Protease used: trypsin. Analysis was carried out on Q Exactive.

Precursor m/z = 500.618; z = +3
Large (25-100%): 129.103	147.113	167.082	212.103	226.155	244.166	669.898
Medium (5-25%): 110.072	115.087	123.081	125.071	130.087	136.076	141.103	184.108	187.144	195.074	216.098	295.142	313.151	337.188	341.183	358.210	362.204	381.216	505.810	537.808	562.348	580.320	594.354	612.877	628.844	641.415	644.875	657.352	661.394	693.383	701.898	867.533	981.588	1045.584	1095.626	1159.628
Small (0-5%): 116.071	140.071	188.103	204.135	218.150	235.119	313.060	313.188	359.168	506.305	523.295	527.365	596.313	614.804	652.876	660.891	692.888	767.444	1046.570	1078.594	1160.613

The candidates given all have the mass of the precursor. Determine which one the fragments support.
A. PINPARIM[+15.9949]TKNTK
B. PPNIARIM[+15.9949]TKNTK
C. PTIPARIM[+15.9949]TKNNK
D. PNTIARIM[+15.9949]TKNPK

D, namely PNTIARIM[+15.9949]TKNPK.

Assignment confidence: confident, 99%
Identified fragments: [(129.103, "y1-H2O"), (130.087, "y1-NH3"), (147.113, "y1"), (184.108, "a2"), (188.103, "int(NT-CO)"), (195.074, "b2-NH3"), (212.103, "b2"), (216.098, "int(NT)"), (226.155, "y2-H2O"), (244.166, "y2"), (295.142, "b3-H2O"), (313.151, "b3"), (341.183, "y3-NH3"), (358.210, "y3"), (505.810, "y9-CH4SO 2+"), (537.808, "y9 2+"), (562.348, "y10-CH4SO 2+"), (594.354, "y10 2+"), (612.877, "y11-CH4SO 2+"), (628.844, "b11 2+"), (644.875, "y11 2+"), (669.898, "y12-CH4SO 2+"), (692.888, "y12-H2O 2+"), (693.383, "y12-NH3 2+"), (701.898, "y12 2+")]